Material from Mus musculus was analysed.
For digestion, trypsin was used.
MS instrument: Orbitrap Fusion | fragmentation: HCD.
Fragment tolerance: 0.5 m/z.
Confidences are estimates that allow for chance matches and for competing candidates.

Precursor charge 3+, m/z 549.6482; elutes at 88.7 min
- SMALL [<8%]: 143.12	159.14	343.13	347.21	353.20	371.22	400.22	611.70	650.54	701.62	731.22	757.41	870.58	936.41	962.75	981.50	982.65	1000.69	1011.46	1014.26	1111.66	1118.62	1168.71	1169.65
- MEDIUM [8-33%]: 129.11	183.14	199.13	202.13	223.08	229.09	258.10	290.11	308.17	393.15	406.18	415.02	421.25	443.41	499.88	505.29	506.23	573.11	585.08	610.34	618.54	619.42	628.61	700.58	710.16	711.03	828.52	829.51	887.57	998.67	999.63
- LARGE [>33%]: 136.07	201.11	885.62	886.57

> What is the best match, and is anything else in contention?
DLYSGLIGPLIVCRK (prob. 99%)

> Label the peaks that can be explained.
y3 (406.18), y4 (505.29), y5 (618.54), y7 (828.52), y7²⁺ (415.02), y8 (885.62), y8²⁺ (443.41), y9 (998.67), y9²⁺ (499.88), y10 (1111.66), y10³⁺ (371.22), y11 (1168.71), y11²⁺ (585.08), y12²⁺ (628.61), y13²⁺ (710.16), b2 (229.09), y1-H2O (129.11), y14-H2O²⁺ (757.41), a2 (201.11), immonium Y (136.07), y7+i (829.51), y8+i (886.57), y9+i (999.63), y11+i (1169.65)